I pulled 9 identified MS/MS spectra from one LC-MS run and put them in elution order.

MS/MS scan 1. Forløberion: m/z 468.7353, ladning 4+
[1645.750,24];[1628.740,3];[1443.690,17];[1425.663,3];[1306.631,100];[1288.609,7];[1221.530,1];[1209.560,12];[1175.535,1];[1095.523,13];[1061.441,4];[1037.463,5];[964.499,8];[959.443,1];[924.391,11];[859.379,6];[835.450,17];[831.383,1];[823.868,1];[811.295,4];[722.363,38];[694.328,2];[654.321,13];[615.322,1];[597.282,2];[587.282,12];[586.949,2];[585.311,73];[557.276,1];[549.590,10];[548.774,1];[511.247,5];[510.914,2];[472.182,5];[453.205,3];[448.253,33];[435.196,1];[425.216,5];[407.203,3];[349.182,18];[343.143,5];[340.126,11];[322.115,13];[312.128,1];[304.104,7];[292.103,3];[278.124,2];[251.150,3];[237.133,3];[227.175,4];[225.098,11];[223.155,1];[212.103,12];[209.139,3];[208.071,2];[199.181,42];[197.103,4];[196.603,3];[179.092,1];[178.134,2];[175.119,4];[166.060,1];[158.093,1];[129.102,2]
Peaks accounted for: y1+ +R 175.119, y3+ +SS 349.182, y4+ +V 448.253, y5+ +H 585.311, y6+ +H 722.363, y7+ +L 835.450, y8+ +E 964.499, y9+ +M 1095.523, y11+ +PN 1306.631, y12+ +H 1443.690, y13+++ +S 510.914, y14+ +D 1645.750, y15+++ +I 586.949, b2+ +LI 227.175, b9+ 1037.463, y1-NH3+ 158.093, y11-H2O+ 1288.609, y12-H2O+ 1425.663, y14-NH3+ 1628.740, a2+ 199.181, int. SH-CO 197.103, int. HV-CO 209.139, int. PN 212.103, int. LH-CO 223.155, int. SH 225.098, int. HV 237.133, int. LH 251.150, int. DSH-H2O 322.115, int. DSH 340.126, int. PNM 343.143, int. IDSH 453.205, int. PNME 472.182
Hits: {"LIDSHPNMELHHVSSR": "99%"}
Precursor mass error: +0.7 ppm; Residues the ladder does not order: P6-N7

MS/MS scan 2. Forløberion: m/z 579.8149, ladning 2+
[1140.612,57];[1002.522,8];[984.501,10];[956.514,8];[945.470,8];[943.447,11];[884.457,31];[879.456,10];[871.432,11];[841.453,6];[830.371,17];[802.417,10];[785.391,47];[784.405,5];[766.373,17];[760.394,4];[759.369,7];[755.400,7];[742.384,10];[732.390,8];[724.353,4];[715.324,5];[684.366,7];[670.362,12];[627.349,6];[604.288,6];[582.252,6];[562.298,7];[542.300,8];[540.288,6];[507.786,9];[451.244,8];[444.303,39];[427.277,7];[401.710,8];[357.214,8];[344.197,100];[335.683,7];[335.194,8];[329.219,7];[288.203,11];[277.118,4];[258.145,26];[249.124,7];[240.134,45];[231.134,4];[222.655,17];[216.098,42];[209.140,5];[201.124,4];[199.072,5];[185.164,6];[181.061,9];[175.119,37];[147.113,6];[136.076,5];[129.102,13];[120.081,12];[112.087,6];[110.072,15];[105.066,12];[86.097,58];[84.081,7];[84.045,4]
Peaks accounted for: y1+ +R 175.119, y2+ +L 288.203, y3+ +R 444.303, y5++ +QD 344.197, y6+ +D 802.417, y6++ 401.710, y7++ +V 451.244, y8++ +L 507.786, b3+ +GSL 258.145, b4+ +V 357.214, b7+ +DQD 715.324, b8+ +R 871.432, b9+ +L 984.501, y3-NH3+ 427.277, y4-NH3+ 542.300, y5-NH3+ 670.362, y5-H2O++ 335.194, y5-NH3++ 335.683, y6-H2O+ 784.405, y6-NH3+ 785.391, y7-NH3+ 884.457, b3-H2O+ 240.134, a4+ 329.219, a9+ 956.514, int. SL 201.124, immonium Q-NH3 84.045, immonium L/I 86.097, immonium R-NH3 112.087
Hits: {"GSLVDQDRLR": "99%"}
Precursor mass error: -0.0 ppm; Residues the ladder does not order: G1-S2, Q6-D7

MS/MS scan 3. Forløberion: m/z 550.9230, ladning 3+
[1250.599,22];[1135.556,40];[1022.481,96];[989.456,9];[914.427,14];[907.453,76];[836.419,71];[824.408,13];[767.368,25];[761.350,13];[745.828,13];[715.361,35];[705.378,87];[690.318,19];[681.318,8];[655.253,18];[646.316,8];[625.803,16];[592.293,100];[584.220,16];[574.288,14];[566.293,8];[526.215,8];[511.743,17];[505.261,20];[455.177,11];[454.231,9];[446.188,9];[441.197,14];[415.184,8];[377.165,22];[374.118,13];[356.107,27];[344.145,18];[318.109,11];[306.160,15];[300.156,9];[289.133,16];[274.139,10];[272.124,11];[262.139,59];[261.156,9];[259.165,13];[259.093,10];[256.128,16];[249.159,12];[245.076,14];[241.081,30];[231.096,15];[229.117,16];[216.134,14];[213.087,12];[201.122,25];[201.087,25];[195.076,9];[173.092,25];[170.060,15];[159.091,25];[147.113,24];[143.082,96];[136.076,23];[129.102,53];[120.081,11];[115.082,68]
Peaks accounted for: y1+ +K 147.113, y2+ +D 262.139, y3+ +D 377.165, y4+ +K 505.261, y5+ +S 592.293, y6+ +I 705.378, y7+ +M 836.419, y8+ +A 907.453, y8++ 454.231, y9+ +D 1022.481, y9++ 511.743, y10+ +L 1135.556, y11+ +D 1250.599, y11++ 625.803, y12++ +E 690.318, b2+ +AA 143.082, b3+ +E 272.124, y1-H2O+ 129.102, y5-H2O+ 574.288, y12-H2O++ 681.318, int. AE-CO 173.092, int. AE 201.087, int. IS 201.122, int. SK 216.134, int. DL 229.117, int. EE-CO 231.096, int. EE-H2O 241.081, int. ED 245.076, int. EE 259.093, int. LDA 300.156, int. DAM 318.109, int. DLD 344.145, int. EED-H2O 356.107, int. EED 374.118, int. DLDA 415.184, int. SKDD 446.188
Hits: {"AAEEDLDAMISKDDK": "99%"}
Precursor mass error: +1.1 ppm; Residues the ladder does not order: none

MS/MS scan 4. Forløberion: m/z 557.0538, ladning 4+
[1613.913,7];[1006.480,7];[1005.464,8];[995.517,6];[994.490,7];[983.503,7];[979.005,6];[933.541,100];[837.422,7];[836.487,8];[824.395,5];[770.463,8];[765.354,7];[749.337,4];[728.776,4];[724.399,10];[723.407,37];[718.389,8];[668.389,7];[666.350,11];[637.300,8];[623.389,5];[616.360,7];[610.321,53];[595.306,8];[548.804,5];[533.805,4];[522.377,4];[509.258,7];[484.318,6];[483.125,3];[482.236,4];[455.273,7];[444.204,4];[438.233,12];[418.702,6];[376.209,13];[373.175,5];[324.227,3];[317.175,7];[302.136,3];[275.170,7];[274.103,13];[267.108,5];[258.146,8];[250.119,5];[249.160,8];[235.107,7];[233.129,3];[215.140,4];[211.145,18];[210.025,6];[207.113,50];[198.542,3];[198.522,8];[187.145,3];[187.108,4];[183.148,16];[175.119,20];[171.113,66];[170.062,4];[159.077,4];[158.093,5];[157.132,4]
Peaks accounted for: y2+ +QK 275.170, y3+ +Y 438.233, y5+ +TA 610.321, y6+ +I 723.407, y7+ +L 836.487, y8+ +P 933.541, b2+ +VA 171.113, y2-NH3+ 258.146, int. PL-CO 183.148, int. VS 187.108, int. IT-CO 187.145, int. AY-CO 207.113, int. PL 211.145, int. IT 215.140, int. AY 235.107, int. HE 267.108, int. SDA 274.103, int. VSD 302.136, int. PLI 324.227, int. AVSD 373.175
Hits: {"VAVSDAIHENKQPLITAYQK": "90%"}
Precursor mass error: +0.4 ppm; Residues the ladder does not order: V1-A2, V3-Q12, T16-A17, Q19-K20

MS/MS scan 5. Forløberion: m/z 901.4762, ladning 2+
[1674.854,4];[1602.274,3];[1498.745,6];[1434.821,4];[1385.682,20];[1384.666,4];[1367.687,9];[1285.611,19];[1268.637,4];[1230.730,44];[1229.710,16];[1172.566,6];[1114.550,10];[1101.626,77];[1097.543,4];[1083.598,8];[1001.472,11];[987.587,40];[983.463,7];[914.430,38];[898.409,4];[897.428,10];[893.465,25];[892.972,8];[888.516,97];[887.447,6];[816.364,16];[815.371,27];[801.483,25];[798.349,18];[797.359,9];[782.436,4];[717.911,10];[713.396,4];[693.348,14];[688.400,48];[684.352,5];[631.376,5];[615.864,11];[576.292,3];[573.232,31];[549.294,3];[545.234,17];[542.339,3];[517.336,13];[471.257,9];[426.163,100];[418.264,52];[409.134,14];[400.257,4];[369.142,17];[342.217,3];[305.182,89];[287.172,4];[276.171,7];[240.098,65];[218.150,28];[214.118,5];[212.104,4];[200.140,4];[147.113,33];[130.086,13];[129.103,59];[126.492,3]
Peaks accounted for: y1+ +K 147.113, y2+ +A 218.150, y3+ +S 305.182, y4+ +L 418.264, y5+ +V 517.336, y6+ +N 631.376, y7+ +G 688.400, y8+ +L 801.483, y9+ +S 888.516, y10+ +V 987.587, y11+ +N 1101.626, y12+ +K 1229.710, b2+ +[Gln->pyro-Glu]-QQ 240.098, b3+ +E 369.142, b4+ +G 426.163, b5+ +F 573.232, b7+ +KN 815.371, b8+ +V 914.430, b9+ +S 1001.472, b10+ +L 1114.550, b12+ +GN 1285.611, b13+ +V 1384.666, y1-H2O+ 129.103, y1-NH3+ 130.086, y2-H2O+ 200.140, y3-H2O+ 287.172, y4-H2O+ 400.257, y11-H2O+ 1083.598, b4-NH3+ 409.134, b7-H2O+ 797.359, b7-NH3+ 798.349, b9-H2O+ 983.463, b10-NH3+ 1097.543, a2+ 212.104, a5+ 545.234, precursor-NH3++ 892.972, int. NV 214.118, int. FK 276.171, int. KNV 342.217
Hits: {"[Gln->pyro-Glu]-QQEGFKNVSLGNVLSAK": "99%"}
Precursor mass error: +0.5 ppm; Residues the ladder does not order: Q1-Q2

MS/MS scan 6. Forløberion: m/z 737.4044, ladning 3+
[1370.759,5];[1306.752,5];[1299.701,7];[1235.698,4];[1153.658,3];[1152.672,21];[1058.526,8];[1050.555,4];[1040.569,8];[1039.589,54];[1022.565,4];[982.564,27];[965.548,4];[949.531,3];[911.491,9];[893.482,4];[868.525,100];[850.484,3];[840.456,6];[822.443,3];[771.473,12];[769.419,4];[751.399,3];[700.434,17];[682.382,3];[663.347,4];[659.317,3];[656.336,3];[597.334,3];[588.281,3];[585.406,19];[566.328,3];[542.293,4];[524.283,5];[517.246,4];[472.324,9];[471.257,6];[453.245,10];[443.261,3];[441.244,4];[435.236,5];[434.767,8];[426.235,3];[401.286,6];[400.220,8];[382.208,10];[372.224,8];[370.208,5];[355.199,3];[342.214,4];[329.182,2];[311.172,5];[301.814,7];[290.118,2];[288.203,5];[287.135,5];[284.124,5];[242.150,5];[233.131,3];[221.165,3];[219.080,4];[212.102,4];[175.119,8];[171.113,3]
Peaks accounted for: y1+ +R 175.119, y2+ +I 288.203, y3+ +L 401.286, y4+ +A 472.324, y5+ +L 585.406, y6+ +D 700.434, y7+ +A 771.473, y8+ +P 868.525, y8++ 434.767, y9+ +N 982.564, y10+ +G 1039.589, y11+ +I 1152.672, y12+ +M[Oxidation] 1299.701, b4+ 287.135, b5+ +L 400.220, b6+ +A 471.257, b7+ +A 542.293, b9+ +GG 656.336, b10+ +L 769.419, b11+ +A 840.456, b12+ +A 911.491, b13+ +M[Oxidation] 1058.526, y9-NH3+ 965.548, y10-NH3+ 1022.565, y13-CH4SO+ 1306.752, b3-H2O+ 212.102, b5-H2O+ 382.208, b6-H2O+ 453.245, b7-H2O+ 524.283, b11-H2O+ 822.443, b12-H2O+ 893.482, a5+ 372.224, a6+ 443.261, int. GL 171.113, int. AM[Oxidation] 219.080, int. AGL 242.150, int. PAD 284.124, int. AAM[Oxidation] 290.118, int. SAGL 329.182
Hits: {"ASAGLAAGGLAAM[Oxidation]IGNPADLALIR": "99%"}
Precursor mass error: +1.1 ppm; Residues the ladder does not order: A1-G4

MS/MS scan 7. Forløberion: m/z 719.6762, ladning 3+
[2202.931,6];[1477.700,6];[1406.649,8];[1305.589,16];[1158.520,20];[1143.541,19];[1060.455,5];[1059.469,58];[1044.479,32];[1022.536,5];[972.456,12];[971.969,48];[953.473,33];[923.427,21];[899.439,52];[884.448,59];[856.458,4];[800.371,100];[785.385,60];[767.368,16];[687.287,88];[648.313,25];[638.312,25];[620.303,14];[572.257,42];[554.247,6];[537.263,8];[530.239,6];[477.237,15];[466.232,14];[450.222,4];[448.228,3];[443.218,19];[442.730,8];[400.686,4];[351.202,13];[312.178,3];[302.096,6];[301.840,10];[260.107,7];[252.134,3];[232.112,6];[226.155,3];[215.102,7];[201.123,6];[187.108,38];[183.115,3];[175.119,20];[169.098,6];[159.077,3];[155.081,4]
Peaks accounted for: y1+ +R 175.119, y2+ +H 312.178, y3+ +M 443.218, y4+ +E 572.257, y5+ +D 687.287, y6+ +L 800.371, y6++ 400.686, y7+ +V 899.439, y7++ 450.222, y8+ +C[Carbamidomethyl] 1059.469, y8++ 530.239, y9+ +V 1158.520, y10+ +F 1305.589, y11+ +T 1406.649, y12+ +A 1477.700, y16++ 923.427, y17++ +P 971.969, y17+++ 648.313, b2+ +DV 215.102, b5+ +PPG 466.232, y4-H2O+ 554.247, a2+ 187.108, int. PG 155.081, int. VC[Carbamidomethyl]-CO 232.112, int. PPG 252.134, int. VC[Carbamidomethyl] 260.107, int. VPPG 351.202, int. PPGVDA 537.263
Hits: {"DVPPGVDATFVC[Carbamidomethyl]VLDEMHR": "99%"}
Precursor mass error: +1.7 ppm; Residues the ladder does not order: D1-V2, P4-G5, V6-D7

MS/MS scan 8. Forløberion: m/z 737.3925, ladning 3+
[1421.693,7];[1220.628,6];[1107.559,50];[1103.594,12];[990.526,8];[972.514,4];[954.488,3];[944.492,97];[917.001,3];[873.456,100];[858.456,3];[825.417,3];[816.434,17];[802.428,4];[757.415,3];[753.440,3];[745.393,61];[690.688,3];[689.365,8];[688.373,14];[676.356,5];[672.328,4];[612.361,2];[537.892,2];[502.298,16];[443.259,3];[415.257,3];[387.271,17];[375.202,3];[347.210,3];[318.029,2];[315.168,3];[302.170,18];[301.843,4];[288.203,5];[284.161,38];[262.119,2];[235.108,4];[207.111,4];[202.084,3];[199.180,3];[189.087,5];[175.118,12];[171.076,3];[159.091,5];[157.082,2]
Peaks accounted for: y1+ +R 175.118, y2+ +I 288.203, y3+ +V 387.271, y4+ +D 502.298, y5+ +W 688.373, y6+ +G 745.393, y7+ +A 816.434, y8+ +G 873.456, y9+ +A 944.492, y10+ +Y 1107.559, y11+ +L 1220.628, y13+ +SN 1421.693, b2+ +ST 189.087, b3+ +I 302.170, b4+ +I 415.257, b7+ +GGF 676.356, b10+ +LSN 990.526, b11+ +L 1103.594, b2-H2O+ 171.076, b3-H2O+ 284.161, b9-H2O+ 858.456, b10-H2O+ 972.514, int. SN 202.084, int. YA-CO 207.111, int. YA 235.108, int. GGF 262.119, int. LSN 315.168, int. IGGF 375.202, immonium W 159.091
Hits: {"STIIGGFLSNLYAGAGWDVIR": "99%"}
Precursor mass error: +1.1 ppm; Residues the ladder does not order: S1-T2, G5-F7, S9-N10

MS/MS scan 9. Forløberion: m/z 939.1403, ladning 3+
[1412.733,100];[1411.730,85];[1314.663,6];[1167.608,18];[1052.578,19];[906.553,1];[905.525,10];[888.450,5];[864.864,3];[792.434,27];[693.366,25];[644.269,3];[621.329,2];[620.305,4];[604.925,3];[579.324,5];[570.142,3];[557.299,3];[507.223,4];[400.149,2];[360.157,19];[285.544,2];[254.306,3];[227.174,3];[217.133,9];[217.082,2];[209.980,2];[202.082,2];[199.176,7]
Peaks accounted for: y5+ 579.324, y6+ +N 693.366, y7+ +V 792.434, y8+ +L 905.525, y9+ +F 1052.578, y10+ +D 1167.608, y11+ +F 1314.663, y12+ +P 1411.730, b2+ +IL 227.174, b5+ +NSE 557.299, b8+ +SML 888.450, int. NS 202.082, int. SE 217.082, int. MLD 360.157, int. PFDF 507.223, int. PFDFL 620.305, y12+ isotope 1412.733
Hits: {"ILNSESMLDTNSVPFDFLVNGSFLR": "90%"}
Precursor mass error: +3.3 ppm; Residues the ladder does not order: N3-E5, S6-L8, D9-V13, G21-R25

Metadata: Sample from Sordaria macrospora. Recorded for this sample: strain: R19027 (wild type); genotype: wild type; genome: PRJNA391581; material: mycelium; time: 7 days; medium: BMM liquid medium; method: trypsin digestion, pH 8. Proteolysis: trypsin.